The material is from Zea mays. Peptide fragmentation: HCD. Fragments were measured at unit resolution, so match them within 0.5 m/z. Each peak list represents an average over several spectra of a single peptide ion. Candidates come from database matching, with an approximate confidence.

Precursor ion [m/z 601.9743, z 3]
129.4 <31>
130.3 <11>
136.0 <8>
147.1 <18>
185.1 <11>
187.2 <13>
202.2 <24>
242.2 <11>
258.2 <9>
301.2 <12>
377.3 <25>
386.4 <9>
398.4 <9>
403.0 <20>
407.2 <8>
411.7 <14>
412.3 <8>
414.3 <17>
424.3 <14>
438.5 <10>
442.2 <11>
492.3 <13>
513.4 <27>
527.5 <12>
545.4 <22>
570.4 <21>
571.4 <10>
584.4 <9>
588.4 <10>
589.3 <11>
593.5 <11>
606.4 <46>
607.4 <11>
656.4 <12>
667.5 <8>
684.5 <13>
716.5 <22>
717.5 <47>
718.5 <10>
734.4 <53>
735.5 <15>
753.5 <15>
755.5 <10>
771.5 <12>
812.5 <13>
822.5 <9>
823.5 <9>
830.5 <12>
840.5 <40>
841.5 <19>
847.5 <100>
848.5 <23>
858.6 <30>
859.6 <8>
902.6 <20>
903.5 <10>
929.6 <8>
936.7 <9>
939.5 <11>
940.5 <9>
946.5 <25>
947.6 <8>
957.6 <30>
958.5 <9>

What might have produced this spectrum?
KADVVGNSSVLQNDTEK, confident

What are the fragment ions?
y7 at 847.5 | y6 at 734.4 | y5 at 606.4 | b9-H2O at 840.5 | b10 at 957.6 | b9 at 858.6 | b5 at 513.4 | y8 at 946.5 | y3 at 377.3 | y7 isotope at 848.5 | b6 at 570.4 | b9-H2O isotope at 841.5 | y1 at 147.1 | b4 at 414.3 | y6 isotope at 735.5 | y7++ at 424.3 | b7 at 684.5 | y4 at 492.3 | b8 at 771.5 | y5-NH3 at 589.3 | y5 isotope at 607.4 | b10-H2O at 939.5 | y5-H2O at 588.4 | b6 isotope at 571.4 | b8++ or a4 at 386.4 | b10 isotope at 958.5 | y2-H2O at 258.2 | y8 isotope at 947.6 | b9 isotope at 859.6

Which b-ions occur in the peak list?
b4, b5, b6, b7, b8, b9 and b10.

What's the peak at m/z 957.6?
What appears at m/z 957.6 is b10, namely the first 10 residues (KADVVGNSSV), charge 1+.

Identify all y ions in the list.
y1, y3, y4, y5, y6, y7 and y8.

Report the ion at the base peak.
It is y7 at m/z 847.5: the last 7 residues (LQNDTEK), charge 1+.